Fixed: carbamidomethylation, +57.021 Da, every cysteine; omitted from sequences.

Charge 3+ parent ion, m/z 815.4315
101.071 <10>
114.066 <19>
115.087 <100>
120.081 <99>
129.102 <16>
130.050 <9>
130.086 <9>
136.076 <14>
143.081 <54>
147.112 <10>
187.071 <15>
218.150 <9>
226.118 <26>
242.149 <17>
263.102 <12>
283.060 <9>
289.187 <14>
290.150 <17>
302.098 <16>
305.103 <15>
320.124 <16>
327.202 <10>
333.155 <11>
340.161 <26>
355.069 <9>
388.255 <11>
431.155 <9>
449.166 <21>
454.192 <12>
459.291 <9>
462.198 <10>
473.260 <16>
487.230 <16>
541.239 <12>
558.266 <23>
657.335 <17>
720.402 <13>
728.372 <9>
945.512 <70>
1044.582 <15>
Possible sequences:
  (+43.01)-VFDGELQEGGVLIVPQNFAVAAK (80%)
  something unlisted (20%)
Measured neutral mass: 2443.273 Da
Matched peaks: 147.112 [y1], 218.150 [y2], 289.187 [y3], 388.255 [y4], 459.291 [y5], 720.402 [y7], 945.512 [y9], 473.260 [y9++], 1044.582 [y10], 143.081 [b1], 290.150 [b2], 462.198 [b4], 129.102 [y1-H2O], 130.086 [y1-NH3], 115.087 [a1], 187.071 [int GE], 226.118 [int PQ], 242.149 [int LQ], 263.102 [int FD], 302.098 [int DGE], 320.124 [int FDG], 327.202 [int GGVL], 333.155 [int NFA], 340.161 [int PQN], 449.166 [int FDGE], 487.230 [int PQNF], 558.266 [int PQNFA], 657.335 [int PQNFAV], 101.071 [imm(Q)], 120.081 [imm(F)]

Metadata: Cleavage enzyme: trypsin.